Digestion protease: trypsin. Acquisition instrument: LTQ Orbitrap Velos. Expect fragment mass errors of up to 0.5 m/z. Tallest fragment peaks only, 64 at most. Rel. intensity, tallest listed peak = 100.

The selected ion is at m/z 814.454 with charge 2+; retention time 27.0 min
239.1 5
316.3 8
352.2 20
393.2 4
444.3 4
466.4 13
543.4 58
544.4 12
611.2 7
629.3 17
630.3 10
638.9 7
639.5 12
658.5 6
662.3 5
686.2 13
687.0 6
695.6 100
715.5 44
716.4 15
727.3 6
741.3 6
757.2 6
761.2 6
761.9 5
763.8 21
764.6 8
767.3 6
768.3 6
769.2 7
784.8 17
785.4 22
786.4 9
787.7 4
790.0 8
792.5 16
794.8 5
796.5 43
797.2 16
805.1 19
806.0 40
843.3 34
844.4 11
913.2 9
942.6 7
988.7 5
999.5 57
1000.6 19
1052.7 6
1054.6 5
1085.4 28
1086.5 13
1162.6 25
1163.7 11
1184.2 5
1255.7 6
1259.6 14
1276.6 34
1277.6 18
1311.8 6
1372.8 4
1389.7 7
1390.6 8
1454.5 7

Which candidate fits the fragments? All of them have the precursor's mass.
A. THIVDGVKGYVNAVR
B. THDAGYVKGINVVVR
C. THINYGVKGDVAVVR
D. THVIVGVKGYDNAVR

C, THINYGVKGDVAVVR.

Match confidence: high
What each peak is: 695.6 is y13++, 543.4 is y5, 999.5 is y10, 715.5 is y7, 1276.6 is y12, 843.3 is y8, 1085.4 is b10, 1162.6 is y11, 785.4 is b7, 763.8 is y14++, 352.2 is b3, 1000.6 is y10 isotope, 1277.6 is y12 isotope, 629.3 is b5, 716.4 is y7 isotope, 1259.6 is y12-NH3, 466.4 is b4, 1086.5 is b10 isotope, 686.2 is b6, 544.4 is y5 isotope, 1163.7 is y11 isotope, 844.4 is y8 isotope, 786.4 is b7 isotope, 913.2 is b8, 1389.7 is y13, 638.9 is y12++, 611.2 is b5-H2O, 942.6 is y9, 768.3 is b7-NH3, 687.0 is b6 isotope, 1255.7 is b12, 767.3 is b7-H2O, 239.1 is b2, 1372.8 is y13-NH3, 393.2 is b7++, 444.3 is y4